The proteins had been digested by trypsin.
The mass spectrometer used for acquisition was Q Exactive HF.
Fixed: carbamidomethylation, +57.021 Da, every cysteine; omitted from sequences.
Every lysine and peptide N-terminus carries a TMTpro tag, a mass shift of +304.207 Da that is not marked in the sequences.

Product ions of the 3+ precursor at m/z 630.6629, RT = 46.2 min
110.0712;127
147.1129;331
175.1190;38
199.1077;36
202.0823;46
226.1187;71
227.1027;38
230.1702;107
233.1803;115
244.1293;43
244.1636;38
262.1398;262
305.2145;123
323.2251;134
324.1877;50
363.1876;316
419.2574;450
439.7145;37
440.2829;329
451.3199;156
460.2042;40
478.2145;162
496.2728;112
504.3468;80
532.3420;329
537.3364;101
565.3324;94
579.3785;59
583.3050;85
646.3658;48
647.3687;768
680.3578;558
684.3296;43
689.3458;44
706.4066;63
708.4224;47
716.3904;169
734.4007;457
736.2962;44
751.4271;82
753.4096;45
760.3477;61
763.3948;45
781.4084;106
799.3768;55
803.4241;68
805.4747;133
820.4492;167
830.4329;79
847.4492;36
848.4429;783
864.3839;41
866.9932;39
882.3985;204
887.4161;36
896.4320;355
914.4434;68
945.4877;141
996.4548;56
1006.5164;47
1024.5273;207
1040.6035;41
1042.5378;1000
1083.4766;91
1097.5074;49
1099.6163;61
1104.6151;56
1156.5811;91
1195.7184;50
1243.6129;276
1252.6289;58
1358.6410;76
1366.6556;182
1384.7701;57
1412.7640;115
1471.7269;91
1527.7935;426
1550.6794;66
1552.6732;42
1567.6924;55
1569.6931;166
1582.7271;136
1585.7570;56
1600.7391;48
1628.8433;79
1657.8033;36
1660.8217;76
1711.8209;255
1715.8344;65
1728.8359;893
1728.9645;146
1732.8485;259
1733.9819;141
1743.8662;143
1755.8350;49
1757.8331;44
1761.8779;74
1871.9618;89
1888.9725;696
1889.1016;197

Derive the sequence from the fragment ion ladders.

For the precursor at m/z 630.6629 in charge state 3+, the neutral mass is 1888.967 Da.

Start at 19.018 (water plus a proton) and follow the y series from the C-terminus:
y1 451.3199: +432.3021 = K(+304.21)
y? 1042.5378: +591.2179 = a stretch of undetermined residues
y? 1156.5811: +114.0433 = N
y? 1243.6129: +87.0318 = S
y? 1358.6410: +115.0281 = D
y? 1471.7269: +113.0859 = L/I
Remaining mass between the last y ion and MH+: 418.25 = N with the terminal +304.21

b-ion series, N-terminus onward, starting at 1.007 (a proton):
b1 419.2574: +418.2501 = N with the terminal +304.21
b2 532.3420: +113.0846 = L/I
b3 647.3687: +115.0267 = D
b4 734.4007: +87.0320 = S
b5 848.4429: +114.0422 = N
b6 945.4877: +97.0448 = P

Given the precursor mass, the b ion at 945.4877 and the y ion at 451.3199 break bonds that are 494.17 apart: a stretch of undetermined residues

What the steps support is NLDSNP(494.17 Da)K; they leave the rest open. Read L as L or I.

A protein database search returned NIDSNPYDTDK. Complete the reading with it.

Gap 494.17 -> YDTD (494.165)
The whole peptide comes to 1888.966 Da, against 1888.967 measured.

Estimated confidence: 99%
Assignments:
intact tag: 305.21
b1: 419.26
y1: 451.32
a2: 504.35
b2: 532.34
b3: 647.37
a4: 706.41
b4-H2O: 716.39
b4: 734.40
a5: 820.45
b5-H2O: 830.43
b5: 848.44
b6: 945.49
y6-H2O: 1024.53
y6: 1042.54
y7: 1156.58
y8: 1243.61
y9: 1358.64
y10: 1471.73